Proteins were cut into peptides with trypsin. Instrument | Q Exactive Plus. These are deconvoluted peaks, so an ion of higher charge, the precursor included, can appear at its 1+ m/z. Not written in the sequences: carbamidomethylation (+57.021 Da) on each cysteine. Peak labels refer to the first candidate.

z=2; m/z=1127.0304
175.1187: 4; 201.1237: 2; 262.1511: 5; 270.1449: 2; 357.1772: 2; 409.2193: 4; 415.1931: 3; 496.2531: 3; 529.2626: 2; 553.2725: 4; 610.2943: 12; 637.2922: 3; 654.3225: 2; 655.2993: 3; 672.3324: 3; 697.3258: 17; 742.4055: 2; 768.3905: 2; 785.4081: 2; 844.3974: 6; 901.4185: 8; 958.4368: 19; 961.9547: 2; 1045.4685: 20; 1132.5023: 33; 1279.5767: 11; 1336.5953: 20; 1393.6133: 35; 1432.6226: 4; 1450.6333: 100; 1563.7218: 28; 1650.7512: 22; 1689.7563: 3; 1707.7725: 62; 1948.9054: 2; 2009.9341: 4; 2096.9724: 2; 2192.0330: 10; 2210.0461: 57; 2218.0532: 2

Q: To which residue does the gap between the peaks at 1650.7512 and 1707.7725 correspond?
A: The step is 57.0213; glycine (G) has residue mass 57.0215 and matches it.

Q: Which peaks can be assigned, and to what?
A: [(175.1187, "y1"), (201.1237, "b2"), (262.1511, "y2"), (270.1449, "b3-H2O"), (357.1772, "b4-H2O"), (409.2193, "y3"), (496.2531, "y4"), (529.2626, "b5-NH3"), (553.2725, "y5"), (610.2943, "y6"), (672.3324, "b7-H2O"), (697.3258, "y7"), (785.4081, "b8-H2O"), (844.3974, "y8"), (901.4185, "y9"), (958.4368, "y10"), (1045.4685, "y11"), (1132.5023, "y12"), (1279.5767, "y13"), (1336.5953, "y14"), (1393.6133, "y15"), (1432.6226, "y16-H2O"), (1450.6333, "y16"), (1563.7218, "y17"), (1650.7512, "y18"), (1689.7563, "y19-H2O"), (1707.7725, "y19")]

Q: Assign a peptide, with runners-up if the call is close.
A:
#1 ISSSK(carb)GSLGGGFSSGGFSGGSFSR, probability 90%